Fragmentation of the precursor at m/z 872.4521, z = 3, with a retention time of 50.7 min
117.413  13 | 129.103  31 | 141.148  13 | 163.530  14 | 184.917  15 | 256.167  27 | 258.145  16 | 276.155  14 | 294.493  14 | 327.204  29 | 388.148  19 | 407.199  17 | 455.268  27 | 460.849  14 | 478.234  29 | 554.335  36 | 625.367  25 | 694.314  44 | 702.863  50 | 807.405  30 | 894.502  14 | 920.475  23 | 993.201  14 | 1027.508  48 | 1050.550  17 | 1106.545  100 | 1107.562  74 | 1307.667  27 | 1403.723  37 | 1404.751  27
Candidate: AAIAQVASISANDPSIGELISEAMEK (prob. 0.99)
Mods: none | Chemical formula: C111H187N29O41S | Theoretical neutral mass: 2614.3160 Da | Error: +7.1 ppm | Bond coverage: 13 of 25 | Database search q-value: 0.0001 | Protein: Chaperonin GroEL (groEL, A0A1M6E6S5) | Position in protein: 142-167 | Precursor neutral mass: 2614.334 Da | Order not shown by the fragments: A1-I3, S8-D13, P14-I16, G17-E18, S21-E22, E25-K26
Peak labels:
| m/z | ion |
|---|---|
| 129.103 | y1-H2O |
| 256.167 | b3 |
| 258.145 | y2-H2O |
| 276.155 | y2 |
| 327.204 | b4 |
| 388.148 | internal SAND |
| 407.199 | y3 |
| 455.268 | b5 |
| 478.234 | y4 |
| 554.335 | b6 |
| 625.367 | b7 |
| 694.314 | y6 |
| 807.405 | y7 |
| 894.502 | b10-H2O |
| 920.475 | y8 |
| 1106.545 | y10 |
| 1403.723 | y13 |

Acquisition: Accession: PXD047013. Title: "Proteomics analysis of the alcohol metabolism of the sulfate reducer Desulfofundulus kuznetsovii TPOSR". Species: Desulfofundulus sp. TPOSR. Sample conditions: strain: TPOSR (DSM 110707); genome: GCF_011393055.1; material: cells; treatment: lactate (20 mM) as electron donor; time: mid-exponential phase. Protein cleavage by trypsin. Note that the data were acquired on Orbitrap Exploris 480 with HCD fragmentation.